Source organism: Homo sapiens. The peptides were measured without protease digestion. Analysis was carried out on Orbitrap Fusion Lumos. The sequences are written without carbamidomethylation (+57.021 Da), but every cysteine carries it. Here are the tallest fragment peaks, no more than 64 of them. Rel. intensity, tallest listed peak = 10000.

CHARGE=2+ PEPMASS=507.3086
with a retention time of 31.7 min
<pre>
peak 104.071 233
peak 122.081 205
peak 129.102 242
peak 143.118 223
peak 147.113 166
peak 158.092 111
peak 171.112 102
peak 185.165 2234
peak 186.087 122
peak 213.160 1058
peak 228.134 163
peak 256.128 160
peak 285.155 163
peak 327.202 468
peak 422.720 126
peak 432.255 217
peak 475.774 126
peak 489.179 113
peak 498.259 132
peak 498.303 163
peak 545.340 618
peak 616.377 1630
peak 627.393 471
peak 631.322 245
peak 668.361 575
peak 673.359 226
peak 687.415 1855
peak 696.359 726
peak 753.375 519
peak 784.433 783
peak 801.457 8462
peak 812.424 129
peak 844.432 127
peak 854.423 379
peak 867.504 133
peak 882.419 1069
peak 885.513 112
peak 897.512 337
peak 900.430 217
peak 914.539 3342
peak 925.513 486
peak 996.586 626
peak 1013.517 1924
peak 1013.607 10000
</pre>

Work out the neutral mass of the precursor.
1012.603 Da; that is (m/z − 1.00728) times 2.

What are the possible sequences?
VLNAALREK - very high

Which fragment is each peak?
- y1-H2O, 129.102
- y1, 147.113
- int NA-CO, 158.092
- a2, 185.165
- int NA, 186.087
- b2, 213.160
- int LN, 228.134
- b3, 327.202
- y3, 432.255
- p-H2O++, 498.303
- y4, 545.340
- y5, 616.377
- y6, 687.415
- y7-NH3, 784.433
- y7, 801.457
- b8, 867.504
- y8-NH3, 897.512
- y8, 914.539
- p, 1013.607